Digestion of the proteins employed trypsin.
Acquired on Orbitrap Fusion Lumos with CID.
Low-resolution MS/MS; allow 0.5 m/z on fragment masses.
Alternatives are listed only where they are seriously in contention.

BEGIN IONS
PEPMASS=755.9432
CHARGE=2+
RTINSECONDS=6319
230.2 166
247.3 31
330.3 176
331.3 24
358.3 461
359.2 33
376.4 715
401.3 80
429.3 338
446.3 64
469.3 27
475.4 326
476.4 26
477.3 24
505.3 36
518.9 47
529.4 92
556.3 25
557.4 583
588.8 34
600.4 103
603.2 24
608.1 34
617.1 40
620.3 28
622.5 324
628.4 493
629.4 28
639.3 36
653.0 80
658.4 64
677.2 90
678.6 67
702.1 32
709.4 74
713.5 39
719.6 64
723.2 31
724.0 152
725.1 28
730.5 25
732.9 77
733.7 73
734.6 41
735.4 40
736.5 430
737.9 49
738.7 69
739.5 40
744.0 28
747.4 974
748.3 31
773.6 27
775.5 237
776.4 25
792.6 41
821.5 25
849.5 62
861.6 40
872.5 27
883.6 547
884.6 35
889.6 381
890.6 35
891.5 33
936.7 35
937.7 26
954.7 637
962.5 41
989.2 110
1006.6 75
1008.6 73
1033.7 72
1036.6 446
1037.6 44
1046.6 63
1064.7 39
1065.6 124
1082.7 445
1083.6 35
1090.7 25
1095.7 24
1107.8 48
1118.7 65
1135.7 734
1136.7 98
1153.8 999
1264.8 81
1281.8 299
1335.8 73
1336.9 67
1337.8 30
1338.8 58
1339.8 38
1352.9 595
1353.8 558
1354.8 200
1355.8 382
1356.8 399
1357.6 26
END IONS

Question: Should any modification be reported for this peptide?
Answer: The answer is yes: a TMT 6/10/11-plex tag on the N-terminus and a TMT 6/10/11-plex tag on K9.

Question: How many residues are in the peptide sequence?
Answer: Its length is 9 residues.

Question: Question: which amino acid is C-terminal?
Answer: Lysine, symbol K.

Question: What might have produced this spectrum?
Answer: [+229.1629]-QAQAFNFVK[+229.1629] 99%

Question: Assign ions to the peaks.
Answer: 376.4 y1, 475.4 y2, 622.5 y3, 736.5 y4, 883.6 y5, 954.7 y6, 1082.7 y7, 1153.8 y8, 358.3 b1, 429.3 b2, 557.4 b3, 628.4 b4, 775.5 b5, 889.6 b6, 1036.6 b7, 1135.7 b8, 1064.7 y7-H2O, 1065.6 y7-NH3, 872.5 b6-NH3, 1118.7 b8-NH3, 330.3 a1, 401.3 a2, 529.4 a3, 600.4 a4, 861.6 a6, 1008.6 a7, 359.2 b1 13C, 476.4 y2 13C, 629.4 b4 13C, 776.4 b5 13C, 884.6 y5 13C, 890.6 b6 13C, 1037.6 b7 13C, 1083.6 y7 13C

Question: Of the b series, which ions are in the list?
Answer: b1, b2, b3, b4, b5, b6, b7 and b8.

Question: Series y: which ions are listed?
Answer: y1, y2, y3, y4, y5, y6, y7 and y8.